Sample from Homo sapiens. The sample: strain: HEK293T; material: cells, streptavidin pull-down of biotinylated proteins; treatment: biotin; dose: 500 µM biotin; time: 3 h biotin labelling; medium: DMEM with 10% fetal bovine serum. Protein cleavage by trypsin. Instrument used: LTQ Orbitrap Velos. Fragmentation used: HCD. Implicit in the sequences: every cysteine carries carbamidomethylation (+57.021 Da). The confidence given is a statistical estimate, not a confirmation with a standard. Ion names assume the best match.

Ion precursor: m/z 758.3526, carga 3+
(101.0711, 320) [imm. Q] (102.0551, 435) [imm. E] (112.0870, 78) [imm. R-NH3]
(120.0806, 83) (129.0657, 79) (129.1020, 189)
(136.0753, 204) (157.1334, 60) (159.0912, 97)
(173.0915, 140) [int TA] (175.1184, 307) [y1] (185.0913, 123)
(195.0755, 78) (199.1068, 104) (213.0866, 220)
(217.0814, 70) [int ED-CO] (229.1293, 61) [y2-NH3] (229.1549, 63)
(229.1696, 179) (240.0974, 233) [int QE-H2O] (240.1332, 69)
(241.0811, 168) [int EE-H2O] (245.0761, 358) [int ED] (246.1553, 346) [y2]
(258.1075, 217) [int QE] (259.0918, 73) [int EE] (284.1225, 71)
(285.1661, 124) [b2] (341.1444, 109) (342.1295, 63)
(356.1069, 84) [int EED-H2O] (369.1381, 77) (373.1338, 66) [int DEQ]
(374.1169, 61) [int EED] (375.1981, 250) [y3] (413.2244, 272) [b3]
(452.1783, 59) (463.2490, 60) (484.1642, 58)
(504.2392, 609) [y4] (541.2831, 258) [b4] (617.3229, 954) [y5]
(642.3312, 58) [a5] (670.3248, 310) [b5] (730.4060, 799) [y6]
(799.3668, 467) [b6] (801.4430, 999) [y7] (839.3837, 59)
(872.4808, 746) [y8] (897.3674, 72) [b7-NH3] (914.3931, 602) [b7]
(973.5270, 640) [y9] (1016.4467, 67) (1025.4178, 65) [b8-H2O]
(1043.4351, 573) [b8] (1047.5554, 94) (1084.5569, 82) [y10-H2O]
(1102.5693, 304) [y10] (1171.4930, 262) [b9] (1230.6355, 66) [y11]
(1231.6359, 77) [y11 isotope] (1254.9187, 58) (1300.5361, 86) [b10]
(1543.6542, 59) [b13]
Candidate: RQQQEEDEQETAALLEEAR (confidence 90%)
Formula: C91H149N29O39; Theoretical neutral mass: 2272.0567 Da; Precursor mass error: -9.1 ppm; Intensity explained: 83%; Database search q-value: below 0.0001; From protein: Splicing factor YJU2 (YJU2, Q9BW85); Residues: 185-203; Taxon: Homo sapiens; Stretches of unproven order: R1-Q2